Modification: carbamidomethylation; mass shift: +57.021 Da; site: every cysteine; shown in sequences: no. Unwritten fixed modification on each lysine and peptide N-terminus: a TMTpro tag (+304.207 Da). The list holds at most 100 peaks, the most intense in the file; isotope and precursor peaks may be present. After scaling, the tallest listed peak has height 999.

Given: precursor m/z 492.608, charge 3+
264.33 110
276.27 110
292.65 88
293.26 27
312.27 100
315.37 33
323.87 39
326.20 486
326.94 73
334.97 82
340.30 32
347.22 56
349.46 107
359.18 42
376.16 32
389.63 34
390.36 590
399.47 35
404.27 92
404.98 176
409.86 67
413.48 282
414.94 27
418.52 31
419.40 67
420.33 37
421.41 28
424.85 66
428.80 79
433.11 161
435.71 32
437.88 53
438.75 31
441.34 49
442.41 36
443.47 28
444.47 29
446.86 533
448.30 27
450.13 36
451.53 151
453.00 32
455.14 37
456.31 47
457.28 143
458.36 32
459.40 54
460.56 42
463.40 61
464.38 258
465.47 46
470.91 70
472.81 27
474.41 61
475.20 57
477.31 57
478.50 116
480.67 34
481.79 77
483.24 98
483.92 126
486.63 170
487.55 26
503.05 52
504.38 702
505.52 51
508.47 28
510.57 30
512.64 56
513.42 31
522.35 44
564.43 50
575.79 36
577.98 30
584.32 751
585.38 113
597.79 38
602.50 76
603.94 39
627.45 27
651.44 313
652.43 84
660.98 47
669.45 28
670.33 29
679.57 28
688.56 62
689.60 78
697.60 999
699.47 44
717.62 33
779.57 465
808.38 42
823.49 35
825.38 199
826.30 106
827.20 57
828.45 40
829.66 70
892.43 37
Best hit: QAFQIGS(-18.01)PWR
Reliability: 90%
Modifications: dehydration on S7 | Share of listed intensity explained: 55% | Cleavages seen: 5 of 9 | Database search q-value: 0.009 | Measured neutral mass: 1474.802 Da | Residues the ladder does not order: Q1-A2, S7-R10
Peak annotations: 264.33 is y4++, 584.32 is y5, 292.65 is y5++, 697.60 is y6, 349.46 is y6++, 825.38 is y7, 413.48 is y7++, 504.38 is b2, 326.20 is b3++, 779.57 is b4, 390.36 is b4++, 446.86 is b5++, 404.27 is y7-H2O++, 651.44 is b3 or b9++, 505.52 is b2 13C, 585.38 is y5 13C, 826.30 is y7 13C

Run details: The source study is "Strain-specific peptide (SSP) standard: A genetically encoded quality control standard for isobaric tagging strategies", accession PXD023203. Sample from Mus musculus. Mouse liver proteins digested with trypsin, peptides labelled with TMTpro 16-plex, pooled 1:1 across channels, C18 SPE; Orbitrap Eclipse LC-MS with hrMS2, SPS-MS3 or RTS-MS3 acquisition, with or without FAIMS. Proteolysis: trypsin. The instrument in this experiment was Orbitrap Eclipse; ions were fragmented by CID. MS2 resolution: low (0.5 m/z tolerance).